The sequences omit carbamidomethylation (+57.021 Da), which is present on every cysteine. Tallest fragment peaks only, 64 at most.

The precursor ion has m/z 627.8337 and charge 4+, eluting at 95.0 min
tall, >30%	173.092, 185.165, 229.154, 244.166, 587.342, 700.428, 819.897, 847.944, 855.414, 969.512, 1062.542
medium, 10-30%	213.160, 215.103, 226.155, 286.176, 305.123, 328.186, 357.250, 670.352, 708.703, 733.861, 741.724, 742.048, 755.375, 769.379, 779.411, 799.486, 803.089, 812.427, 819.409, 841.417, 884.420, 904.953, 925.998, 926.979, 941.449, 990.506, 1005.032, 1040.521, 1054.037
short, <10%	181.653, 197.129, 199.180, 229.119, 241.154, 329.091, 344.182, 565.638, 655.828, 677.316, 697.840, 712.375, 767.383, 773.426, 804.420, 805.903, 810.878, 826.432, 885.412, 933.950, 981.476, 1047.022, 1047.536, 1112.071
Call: TALVDASGVASLLTTAEAVITEIPK with a calcium ion in place of two protons (+37.947 Da); the site is not settled
Chance of being right: 0.90
Other candidates: none close
Source protein: Heat shock protein 60 (PSYICH_LOCUS5793, A0A9P0CME0)
Protein positions: 527-551
Observed mass: 2507.306 Da
Peak identities: b2 173.092 | int(LV-CO) 185.165 | int(LV) 213.160 | int(VD) 215.103 | y2-H2O 226.155 | y2 244.166 | b3 286.176 | int(LVD) 328.186 | int(ITE) 344.182 | y3 357.250 | y5 587.342 | y12++ 655.828 | y6 700.428 | y13++ 712.375 | y7 799.486 | y15++ 812.427 | y16++ 847.944 | y18++ 925.998 | y19++ 969.512 | y20++ 1005.032 | y21-NH3++ 1054.037 | y21++ 1062.542 | y22++ 1112.071

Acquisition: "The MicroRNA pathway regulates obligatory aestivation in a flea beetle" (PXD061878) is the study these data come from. Organism(s): Psylliodes chrysocephalus. Experimental condition: material: whole body, adult females (pool of 4). enzyme=trypsin. Spectra from Q Exactive, fragmentation method HCD.